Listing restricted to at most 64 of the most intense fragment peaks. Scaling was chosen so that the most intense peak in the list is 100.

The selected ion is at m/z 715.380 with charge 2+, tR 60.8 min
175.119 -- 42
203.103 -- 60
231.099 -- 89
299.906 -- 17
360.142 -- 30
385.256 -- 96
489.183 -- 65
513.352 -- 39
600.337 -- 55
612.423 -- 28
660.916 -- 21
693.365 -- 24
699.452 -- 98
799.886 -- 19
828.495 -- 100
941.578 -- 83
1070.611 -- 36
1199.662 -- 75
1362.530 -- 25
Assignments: {"175.119": "y1", "385.256": "y3", "513.352": "y4", "612.423": "y5", "699.452": "y6", "828.495": "y7", "941.578": "y8", "1070.611": "y9", "1199.662": "y10", "600.337": "y10^2", "231.099": "b2", "360.142": "b3", "489.183": "b4", "203.103": "a2"}
Leading candidate: TEEELESVKPLR, 99%
Mods: none
Elemental formula: C61H104N16O23
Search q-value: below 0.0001
Observed mass: 1428.745 Da
Stretches of unproven order: T1-E2, P10-L11

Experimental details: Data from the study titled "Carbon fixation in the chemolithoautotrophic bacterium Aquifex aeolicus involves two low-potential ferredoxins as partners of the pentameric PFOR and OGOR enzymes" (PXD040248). Sample origin: Aquifex aeolicus. Conditions of this sample: strain: VF5; material: cells; medium: SME mineral medium with H2/CO2 and thiosulfate; time: late exponential phase; extract: soluble fraction. The digesting enzyme was trypsin. Fragmentation by HCD; spectra measured on Q Exactive.